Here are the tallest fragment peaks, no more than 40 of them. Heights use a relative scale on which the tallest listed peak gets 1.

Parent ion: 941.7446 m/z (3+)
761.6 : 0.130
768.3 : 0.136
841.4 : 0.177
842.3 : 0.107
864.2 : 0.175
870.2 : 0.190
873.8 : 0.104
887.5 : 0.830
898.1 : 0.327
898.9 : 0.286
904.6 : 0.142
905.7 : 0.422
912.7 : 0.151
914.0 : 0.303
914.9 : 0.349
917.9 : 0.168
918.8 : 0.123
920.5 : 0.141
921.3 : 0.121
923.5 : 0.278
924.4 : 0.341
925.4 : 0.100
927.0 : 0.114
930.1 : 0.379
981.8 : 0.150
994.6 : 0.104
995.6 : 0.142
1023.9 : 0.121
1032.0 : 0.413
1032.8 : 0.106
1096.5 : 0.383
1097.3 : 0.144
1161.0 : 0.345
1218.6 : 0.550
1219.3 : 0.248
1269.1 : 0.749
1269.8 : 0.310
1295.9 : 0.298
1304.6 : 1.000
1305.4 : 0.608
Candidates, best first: {"SQATDEETN[Deamidated]TTYSSYEM[Oxidation]LSGHIWR": "35%"}
Measured neutral mass: 2822.212 Da
Peak labels:
873.8: y14²⁺
924.4: y15²⁺ +T
981.8: y16²⁺ +N[Deamidated]
1032.0: y17²⁺ +T
1096.5: y18²⁺ +E
1161.0: y19²⁺ +E
1218.6: y20²⁺ +D
1269.1: y21²⁺ +T
1304.6: y22²⁺ +A
870.2: y22³⁺

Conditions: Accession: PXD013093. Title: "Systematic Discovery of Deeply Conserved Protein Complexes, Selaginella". Organism(s): Selaginella moellendorffii. Sample conditions: run type: fraction series; material: green tissue; extract: native protein extract, size exclusion chromatography; fraction: SEC fraction 26. Digestion enzyme: trypsin. The instrument used was Orbitrap Fusion Lumos. Fragment masses are of low resolution, good to about 0.5 m/z.